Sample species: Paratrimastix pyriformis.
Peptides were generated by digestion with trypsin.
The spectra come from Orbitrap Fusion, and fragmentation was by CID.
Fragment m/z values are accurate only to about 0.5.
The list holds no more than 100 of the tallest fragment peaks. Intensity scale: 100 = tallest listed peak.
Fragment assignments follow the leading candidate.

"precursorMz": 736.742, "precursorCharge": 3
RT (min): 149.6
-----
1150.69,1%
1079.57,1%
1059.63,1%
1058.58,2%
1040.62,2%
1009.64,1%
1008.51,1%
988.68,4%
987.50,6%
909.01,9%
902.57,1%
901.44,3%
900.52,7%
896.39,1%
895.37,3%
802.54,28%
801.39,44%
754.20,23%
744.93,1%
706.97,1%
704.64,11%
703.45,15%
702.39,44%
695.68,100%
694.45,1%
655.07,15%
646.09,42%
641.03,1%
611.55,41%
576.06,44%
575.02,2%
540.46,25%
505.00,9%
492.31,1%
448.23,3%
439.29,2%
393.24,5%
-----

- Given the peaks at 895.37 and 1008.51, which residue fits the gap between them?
  Gap of 113.14 observed, consistent with residue mass 113.08 for leucine or isoleucine (L/I).

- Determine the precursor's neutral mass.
  With 1.00728 as the proton mass, (m/z − 1.00728) × 3 = 2207.204 Da.

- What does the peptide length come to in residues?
  Peptide length = 19 residues.

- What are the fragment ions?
  448.23: b6 2+ | 505.00: b7 2+ | 540.46: b8 2+ | 576.06: b9 2+ | 611.55: b10 2+ | 646.09: b11-H2O 2+ | 655.07: b11 2+ | 695.68: b12-H2O 2+ | 702.39: y6 | 703.45: y6 isotope | 754.20: b13 2+ | 801.39: y7 | 895.37: b6 | 896.39: b6 isotope | 900.52: y8 | 901.44: y8 isotope | 987.50: y9 | 988.68: y9 isotope | 1008.51: b7 | 1058.58: y10 | 1059.63: y10 isotope | 1079.57: b8

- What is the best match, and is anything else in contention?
  * [+229.1629]-YALC[+57.0215]SALAAASVVPLVM[+15.9949]AR [very strong, 99%]